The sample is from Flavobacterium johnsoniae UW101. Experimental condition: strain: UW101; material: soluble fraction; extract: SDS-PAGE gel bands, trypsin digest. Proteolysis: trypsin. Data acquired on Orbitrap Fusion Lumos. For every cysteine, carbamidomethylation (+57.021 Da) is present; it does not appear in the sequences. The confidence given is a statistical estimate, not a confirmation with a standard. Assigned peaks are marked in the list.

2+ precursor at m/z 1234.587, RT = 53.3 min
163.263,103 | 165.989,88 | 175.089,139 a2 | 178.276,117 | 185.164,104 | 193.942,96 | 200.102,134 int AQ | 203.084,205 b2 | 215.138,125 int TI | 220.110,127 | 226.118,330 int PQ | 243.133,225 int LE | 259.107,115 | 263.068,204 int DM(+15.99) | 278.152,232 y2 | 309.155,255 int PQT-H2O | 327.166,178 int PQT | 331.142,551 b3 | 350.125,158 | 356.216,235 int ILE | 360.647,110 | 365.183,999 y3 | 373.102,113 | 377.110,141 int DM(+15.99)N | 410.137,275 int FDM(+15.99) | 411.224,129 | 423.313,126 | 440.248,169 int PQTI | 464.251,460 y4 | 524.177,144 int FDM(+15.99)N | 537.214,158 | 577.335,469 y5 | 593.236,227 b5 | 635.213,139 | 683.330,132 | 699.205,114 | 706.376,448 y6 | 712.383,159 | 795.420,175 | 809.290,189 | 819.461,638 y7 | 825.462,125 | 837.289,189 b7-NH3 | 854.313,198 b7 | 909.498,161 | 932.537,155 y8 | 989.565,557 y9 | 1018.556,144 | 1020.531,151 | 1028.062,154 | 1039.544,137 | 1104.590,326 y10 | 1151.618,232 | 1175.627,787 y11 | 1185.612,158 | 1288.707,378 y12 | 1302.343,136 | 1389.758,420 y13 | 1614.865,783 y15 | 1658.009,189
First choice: MAQFDM(+15.99)NPQTIADGILELVSMK (0.99)
Modified residues: oxidation on M6
Theoretical neutral mass: 2467.1797 Da
Explained intensity: 72%
Backbone bonds with an ion: 16 of 21
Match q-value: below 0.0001
Source protein: Short-chain dehydrogenase/reductase SDR (Fjoh_3192, A5FF05)
Position in protein: 226-247
Protein's organism: Flavobacterium johnsoniae
Neutral mass: 2467.159 Da